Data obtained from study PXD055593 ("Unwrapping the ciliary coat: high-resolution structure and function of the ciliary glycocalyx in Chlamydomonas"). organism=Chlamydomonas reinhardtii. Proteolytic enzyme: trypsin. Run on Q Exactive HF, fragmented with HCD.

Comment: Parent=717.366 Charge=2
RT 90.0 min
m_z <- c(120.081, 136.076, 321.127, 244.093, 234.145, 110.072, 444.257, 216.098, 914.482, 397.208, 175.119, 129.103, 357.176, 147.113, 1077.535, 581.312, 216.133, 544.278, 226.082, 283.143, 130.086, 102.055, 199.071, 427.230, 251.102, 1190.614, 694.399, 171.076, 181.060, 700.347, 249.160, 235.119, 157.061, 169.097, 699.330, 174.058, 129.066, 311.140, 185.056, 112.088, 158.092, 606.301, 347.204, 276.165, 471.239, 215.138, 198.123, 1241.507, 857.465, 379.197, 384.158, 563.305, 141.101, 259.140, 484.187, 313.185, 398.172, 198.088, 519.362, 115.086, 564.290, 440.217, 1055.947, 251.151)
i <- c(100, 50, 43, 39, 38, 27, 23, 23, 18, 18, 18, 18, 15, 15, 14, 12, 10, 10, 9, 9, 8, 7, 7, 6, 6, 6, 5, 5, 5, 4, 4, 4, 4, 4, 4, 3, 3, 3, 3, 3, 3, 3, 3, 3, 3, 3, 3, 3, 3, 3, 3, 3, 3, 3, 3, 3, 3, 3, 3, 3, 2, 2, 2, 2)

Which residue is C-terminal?
Arginine (R).

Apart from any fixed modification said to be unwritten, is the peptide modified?
No modification to report.

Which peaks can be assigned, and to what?
Imm-E	102.055
Imm-H	110.072
Imm-R-17	112.088
Imm-Y	136.076
int PA-28	141.101
y(1)-17	158.092
int PA	169.097
y(1)	175.119
a(2)	216.098
b(2)-18	226.082
int HP	235.119
b(2)	244.093
int LH	251.151
y(2)-17	259.140
y(2)	276.165
y(3)	347.204
b(3)	357.176
int YGY	384.158
y(4)-17	427.230
y(4)	444.257
y(5)-18	563.305
y(5)-17	564.290
y(5)	581.312
y(6)	694.399
y(7)	857.465
y(8)	914.482
y(9)	1077.535
y(10)	1190.614

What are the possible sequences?
NELYGYLHPATR
ID confidence: 99%
Next best: none found

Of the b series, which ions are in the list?
b2 and b3.

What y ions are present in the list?
y1, y2, y3, y4, y5, y6, y7, y8, y9 and y10.

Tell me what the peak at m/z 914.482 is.
m/z: 914.482 | Ion: y(8) | Description: the last 8 residues (GYLHPATR), charge 1+